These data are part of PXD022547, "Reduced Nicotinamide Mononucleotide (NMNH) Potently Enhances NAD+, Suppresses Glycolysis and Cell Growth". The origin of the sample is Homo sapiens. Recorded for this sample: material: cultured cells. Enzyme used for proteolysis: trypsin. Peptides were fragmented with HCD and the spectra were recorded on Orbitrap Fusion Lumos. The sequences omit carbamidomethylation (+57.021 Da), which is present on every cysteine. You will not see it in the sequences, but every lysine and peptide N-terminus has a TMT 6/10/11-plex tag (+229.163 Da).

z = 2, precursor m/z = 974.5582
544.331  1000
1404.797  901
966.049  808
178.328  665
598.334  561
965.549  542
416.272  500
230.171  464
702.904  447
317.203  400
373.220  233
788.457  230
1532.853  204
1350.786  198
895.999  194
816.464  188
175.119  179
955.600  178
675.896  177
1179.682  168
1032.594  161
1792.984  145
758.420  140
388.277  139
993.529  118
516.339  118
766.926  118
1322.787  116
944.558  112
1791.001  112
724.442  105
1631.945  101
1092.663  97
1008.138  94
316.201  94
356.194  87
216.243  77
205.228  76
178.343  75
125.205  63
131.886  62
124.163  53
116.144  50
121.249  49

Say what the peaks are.
y1 +R = 175.12; y3 +PT = 373.22; y5 +PQ = 598.33; y6 +K = 955.60; y8 +SH = 1179.68; y10 +PQ = 1404.80; y10²⁺ = 702.90; y11 +Q = 1532.85; y11²⁺ = 766.93; y12²⁺ +V = 816.46; b1 +S = 317.20; b2 +V = 416.27; b3 +Q = 544.33; b7 = 993.53; b8 +K = 1350.79; b8²⁺ = 675.90; b10²⁺ +PQ = 788.46; y3-NH3 = 356.19; y11-NH3²⁺ = 758.42; a2 = 388.28; a3 = 516.34; precursor-H2O²⁺ = 965.55; precursor-NH3²⁺ = 966.05; whole tag = 230.17

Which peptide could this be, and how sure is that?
{"SVQPQSHKPQPTR": "99%"}

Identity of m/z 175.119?
The peak at m/z 175.119 is y1: the last residue (R), charge 1+.

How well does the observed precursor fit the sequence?
Compared with the calculated m/z (974.5601), the error amounts to -1.9 ppm.

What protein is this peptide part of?
La-related protein 1 (LARP1, Q6PKG0), residues 186 to 198.

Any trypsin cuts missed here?
Count: 0.